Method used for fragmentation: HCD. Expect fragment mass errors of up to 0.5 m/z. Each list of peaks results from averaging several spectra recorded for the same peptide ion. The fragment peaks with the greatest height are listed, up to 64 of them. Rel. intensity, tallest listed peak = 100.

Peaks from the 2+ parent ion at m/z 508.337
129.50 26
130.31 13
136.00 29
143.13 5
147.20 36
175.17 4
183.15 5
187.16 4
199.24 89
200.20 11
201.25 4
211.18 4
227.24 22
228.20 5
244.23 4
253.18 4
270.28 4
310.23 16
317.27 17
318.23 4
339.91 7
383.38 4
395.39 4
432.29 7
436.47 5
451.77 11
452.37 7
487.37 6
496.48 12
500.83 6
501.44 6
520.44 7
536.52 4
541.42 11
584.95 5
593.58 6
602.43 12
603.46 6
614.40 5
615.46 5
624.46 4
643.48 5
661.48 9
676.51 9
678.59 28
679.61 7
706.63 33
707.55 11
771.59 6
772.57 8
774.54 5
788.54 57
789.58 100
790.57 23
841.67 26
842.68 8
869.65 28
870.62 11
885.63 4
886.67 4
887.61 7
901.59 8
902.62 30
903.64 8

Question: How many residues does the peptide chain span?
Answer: Residues: 8.

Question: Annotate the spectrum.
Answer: y1 +K = 147.20 | y2 +Y = 310.23 | y4 +PI = 520.44 | y5 +R = 676.51 | y6 +L = 789.58 | y6^2 = 395.39 | y7 +L = 902.62 | b2 +LL = 227.24 | b4 +LR = 496.48 | b5 +P = 593.58 | b6 +I = 706.63 | b7 +Y = 869.65 | y6-H2O = 771.59 | y6-NH3 = 772.57 | y7-NH3 = 885.63 | a2 = 199.24 | a6 = 678.59 | a7 = 841.67 | b6+i = 707.55 | y6+i = 790.57 | b7+i = 870.62 | y7+i = 903.64

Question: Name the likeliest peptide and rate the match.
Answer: LLLRPIYK
How sure: very high
Competing matches: none

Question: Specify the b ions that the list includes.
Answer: b2, b4, b5, b6 and b7.

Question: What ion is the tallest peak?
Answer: That's y6 at m/z 789.58, in other words the last 6 residues (LRPIYK), charge 1+.

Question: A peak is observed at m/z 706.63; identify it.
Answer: m/z 706.63 is b6: the first 6 residues (LLLRPI), charge 1+.